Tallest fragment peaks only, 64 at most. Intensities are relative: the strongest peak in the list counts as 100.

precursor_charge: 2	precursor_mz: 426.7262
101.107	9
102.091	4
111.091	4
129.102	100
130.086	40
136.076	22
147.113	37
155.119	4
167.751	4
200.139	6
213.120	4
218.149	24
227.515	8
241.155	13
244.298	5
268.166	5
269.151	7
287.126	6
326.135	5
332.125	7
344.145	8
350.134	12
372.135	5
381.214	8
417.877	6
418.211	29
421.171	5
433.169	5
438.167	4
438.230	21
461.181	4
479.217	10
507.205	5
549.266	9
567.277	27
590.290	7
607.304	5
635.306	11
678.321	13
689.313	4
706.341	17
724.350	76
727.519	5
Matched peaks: y1 +K = 147.113; y2 +A = 218.149; y6 = 724.350; b5 = 635.306; b6 +A = 706.341; y1-H2O = 129.102; y1-NH3 = 130.086; y2-H2O = 200.139; b6-NH3 = 689.313; a1 = 101.107; a5 = 607.304; precursor-NH3++ = 418.211; internal ETFE = 507.205
Proposed peptide: KETFEAK
Estimated confidence: moderate
Measured neutral mass: 851.438 Da

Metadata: Derived from Saccharomyces cerevisiae. The sample: material: mitochondria. Protease for the digest: trypsin. What were the spectra measured on? Orbitrap Exploris 480.